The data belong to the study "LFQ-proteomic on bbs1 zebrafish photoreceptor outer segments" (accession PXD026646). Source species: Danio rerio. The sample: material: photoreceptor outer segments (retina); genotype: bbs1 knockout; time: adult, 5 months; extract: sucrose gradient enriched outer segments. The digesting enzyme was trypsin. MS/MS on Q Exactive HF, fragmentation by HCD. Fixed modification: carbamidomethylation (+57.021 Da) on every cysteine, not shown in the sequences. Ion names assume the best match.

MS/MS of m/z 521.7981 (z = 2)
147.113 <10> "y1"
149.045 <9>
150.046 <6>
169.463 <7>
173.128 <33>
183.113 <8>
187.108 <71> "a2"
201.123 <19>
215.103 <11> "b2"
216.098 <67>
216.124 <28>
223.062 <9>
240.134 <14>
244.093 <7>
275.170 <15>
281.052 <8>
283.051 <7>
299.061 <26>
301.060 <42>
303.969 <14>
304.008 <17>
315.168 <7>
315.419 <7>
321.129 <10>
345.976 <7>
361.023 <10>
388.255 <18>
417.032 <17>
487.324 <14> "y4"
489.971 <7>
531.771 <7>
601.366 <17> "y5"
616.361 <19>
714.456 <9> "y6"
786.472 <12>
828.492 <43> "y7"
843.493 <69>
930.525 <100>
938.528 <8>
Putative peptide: DVNINQVLK
Est. probability: 0.98
Next best: nothing close
Chemical formula: C45H79N13O15; Bonds covered: 5 of 8; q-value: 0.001; Organism: Danio rerio; Stretches of unproven order: D1-V2, Q6-L8